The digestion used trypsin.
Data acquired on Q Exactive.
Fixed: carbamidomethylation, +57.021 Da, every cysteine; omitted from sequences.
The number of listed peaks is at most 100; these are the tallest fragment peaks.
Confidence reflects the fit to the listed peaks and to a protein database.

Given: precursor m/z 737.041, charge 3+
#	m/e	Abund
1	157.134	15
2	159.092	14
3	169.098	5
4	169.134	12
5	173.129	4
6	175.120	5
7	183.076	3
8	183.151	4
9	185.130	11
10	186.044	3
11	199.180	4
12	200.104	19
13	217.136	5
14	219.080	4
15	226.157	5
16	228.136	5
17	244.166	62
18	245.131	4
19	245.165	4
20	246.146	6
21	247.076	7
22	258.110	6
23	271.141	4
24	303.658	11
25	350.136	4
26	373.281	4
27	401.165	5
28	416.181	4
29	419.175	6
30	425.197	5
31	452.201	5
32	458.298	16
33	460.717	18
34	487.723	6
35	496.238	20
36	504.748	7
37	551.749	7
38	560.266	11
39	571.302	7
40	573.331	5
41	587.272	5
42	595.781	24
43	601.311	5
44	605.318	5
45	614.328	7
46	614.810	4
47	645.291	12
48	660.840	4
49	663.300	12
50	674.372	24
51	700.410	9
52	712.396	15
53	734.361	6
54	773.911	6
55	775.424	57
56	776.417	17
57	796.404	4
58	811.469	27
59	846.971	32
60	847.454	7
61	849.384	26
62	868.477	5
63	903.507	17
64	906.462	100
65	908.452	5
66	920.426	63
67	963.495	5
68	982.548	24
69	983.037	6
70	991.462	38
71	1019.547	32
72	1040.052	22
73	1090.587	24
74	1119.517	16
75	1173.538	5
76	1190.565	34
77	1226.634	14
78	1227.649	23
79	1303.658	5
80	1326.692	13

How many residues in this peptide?
20 residues in total.

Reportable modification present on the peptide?
No, none.

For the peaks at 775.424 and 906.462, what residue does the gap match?
The distance between the peaks is 131.038, which fits the residue mass of methionine (M), 131.040.

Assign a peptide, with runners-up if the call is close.
KAANWYDAAQAIMTTDTLPK
Confidence: 0.99

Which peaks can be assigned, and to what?
y8 906.462
b8 920.426
y2 244.166
y7 775.424
b9 991.462
b11 1190.565
y9 1019.547
b7 849.384
y6 674.372
b11 2+ 595.781
y10 1090.587
b9 2+ 496.238
int(AQ) 200.104
b8 2+ 460.717
b10 1119.517
y4 458.298
int(AI-CO) 157.134
imm. W 159.092
int(AI) 185.130
b10 2+ 560.266
b10-NH3 2+ 551.749
b5 571.302
int(DAA) 258.110
b9-NH3 2+ 487.723
b6 734.361
b7 2+ 425.197
b11-NH3 1173.538
b8-NH3 2+ 452.201
y2-H2O 226.157
b11-NH3 2+ 587.272
int(IM-CO) 217.136
y11-NH3 2+ 601.311
b12 1303.658
y5 573.331
int(IM) 245.131
int(AAQ) 271.141
int(YDA) 350.136